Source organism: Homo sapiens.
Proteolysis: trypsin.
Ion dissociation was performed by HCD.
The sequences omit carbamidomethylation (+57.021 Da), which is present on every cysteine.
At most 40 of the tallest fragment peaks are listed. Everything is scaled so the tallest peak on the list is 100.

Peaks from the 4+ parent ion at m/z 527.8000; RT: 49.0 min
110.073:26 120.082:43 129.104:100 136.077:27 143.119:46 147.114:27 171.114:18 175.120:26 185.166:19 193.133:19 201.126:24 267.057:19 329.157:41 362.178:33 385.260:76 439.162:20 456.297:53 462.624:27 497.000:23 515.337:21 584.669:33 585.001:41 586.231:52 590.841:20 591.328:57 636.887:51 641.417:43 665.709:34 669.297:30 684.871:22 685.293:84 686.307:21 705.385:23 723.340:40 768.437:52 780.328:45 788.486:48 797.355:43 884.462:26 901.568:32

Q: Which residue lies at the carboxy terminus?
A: It is arginine (R).

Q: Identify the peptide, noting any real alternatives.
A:
1. LDKHNDLGWKLFGKAPLR - very likely

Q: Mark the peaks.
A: 110.073 is H immonium, 120.082 is F immonium, 143.119 is int(LG-CO), 171.114 is int(LG), 175.120 is y1, 193.133 is y3++, 201.126 is a2, 362.178 is b6++, 385.260 is y3, 456.297 is y4, 462.624 is y12+++, 515.337 is y9++, 584.669 is y15+++, 585.001 is y15+++ M+1, 636.887 is y11++, 641.417 is y6, 665.709 is y17+++, 788.486 is y7, 901.568 is y8